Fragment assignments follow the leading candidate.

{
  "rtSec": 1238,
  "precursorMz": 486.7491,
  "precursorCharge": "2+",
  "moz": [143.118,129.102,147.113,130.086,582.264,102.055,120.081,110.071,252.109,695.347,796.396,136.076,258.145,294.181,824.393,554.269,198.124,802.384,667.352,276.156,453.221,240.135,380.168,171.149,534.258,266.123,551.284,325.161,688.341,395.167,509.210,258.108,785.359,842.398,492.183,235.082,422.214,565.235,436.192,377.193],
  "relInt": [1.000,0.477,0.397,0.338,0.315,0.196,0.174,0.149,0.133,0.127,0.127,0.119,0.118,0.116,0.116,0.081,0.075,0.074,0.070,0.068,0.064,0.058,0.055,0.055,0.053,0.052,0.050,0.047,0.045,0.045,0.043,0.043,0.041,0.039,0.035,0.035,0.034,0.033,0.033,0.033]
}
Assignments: 143.118 = a1 | 129.102 = y1-H2O | 147.113 = y1 | 130.086 = y1-NH3 | 102.055 = Imm-E | 120.081 = Imm-F | 110.071 = Imm-H | 252.109 = int NH | 294.181 = y2 | 802.384 = y6 | 380.168 = int NHQ | 534.258 = y4-NH3 | 266.123 = int HQ | 551.284 = y4 | 688.341 = y5 | 395.167 = int HQE | 509.210 = int NHQE | 258.108 = int QE | 785.359 = y6-NH3 | 422.214 = b3
Call: (+57.02)-LNHQEFK
Est. probability: 90%
Mods: carbamidomethylation on the N-terminus
Matched intensity: 68%
Taxon: Homo sapiens
Precursor neutral mass: 971.484 Da
Order not shown by the fragments: Q4-E5

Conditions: This sample is of Homo sapiens origin. Experimental condition: strain: Ishikawa; material: cells; treatment: anti-HA immunoprecipitation. The proteins underwent trypsin digestion. Fragmentation was carried out by HCD, with LTQ Orbitrap Elite as the instrument.